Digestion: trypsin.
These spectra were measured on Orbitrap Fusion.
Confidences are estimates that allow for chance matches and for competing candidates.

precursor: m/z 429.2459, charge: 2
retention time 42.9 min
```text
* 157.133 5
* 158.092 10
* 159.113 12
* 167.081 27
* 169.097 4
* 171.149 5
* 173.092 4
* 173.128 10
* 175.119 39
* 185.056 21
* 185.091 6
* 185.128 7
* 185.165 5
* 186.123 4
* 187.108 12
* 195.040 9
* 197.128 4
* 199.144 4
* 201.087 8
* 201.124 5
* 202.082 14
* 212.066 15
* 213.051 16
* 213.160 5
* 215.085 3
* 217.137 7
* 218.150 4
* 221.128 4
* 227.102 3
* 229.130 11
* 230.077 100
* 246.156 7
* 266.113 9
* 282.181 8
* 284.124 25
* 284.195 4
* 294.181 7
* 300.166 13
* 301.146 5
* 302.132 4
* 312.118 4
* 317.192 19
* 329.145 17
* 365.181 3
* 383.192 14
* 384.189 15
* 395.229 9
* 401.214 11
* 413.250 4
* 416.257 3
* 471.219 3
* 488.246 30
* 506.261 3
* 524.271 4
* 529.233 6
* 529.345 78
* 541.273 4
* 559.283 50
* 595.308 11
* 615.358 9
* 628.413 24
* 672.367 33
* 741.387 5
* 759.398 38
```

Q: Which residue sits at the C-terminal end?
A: Arginine, R.

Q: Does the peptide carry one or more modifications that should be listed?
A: No, nothing to report.

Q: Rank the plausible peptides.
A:
* DNVVIAAR [very strong]

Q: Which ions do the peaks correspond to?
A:
internal IA-CO: 157.133
y1-NH3: 158.092
internal VV-CO: 171.149
y1: 175.119
internal IA: 185.128
internal VI-CO: 185.165
internal VV: 199.144
a2: 202.082
b2-H2O: 212.066
b2-NH3: 213.051
internal VI: 213.160
y2-NH3: 229.130
b2: 230.077
y2: 246.156
internal VIA: 284.195
y3-NH3: 300.166
b3-NH3: 312.118
y3: 317.192
b3: 329.145
y4-NH3: 413.250
b5-NH3: 524.271
y5: 529.345
b6-NH3: 595.308
y6: 628.413

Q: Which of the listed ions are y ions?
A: y1, y2, y3, y5 and y6.

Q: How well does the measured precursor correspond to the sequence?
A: Error in ppm: +0.7 (calculated m/z 429.2456).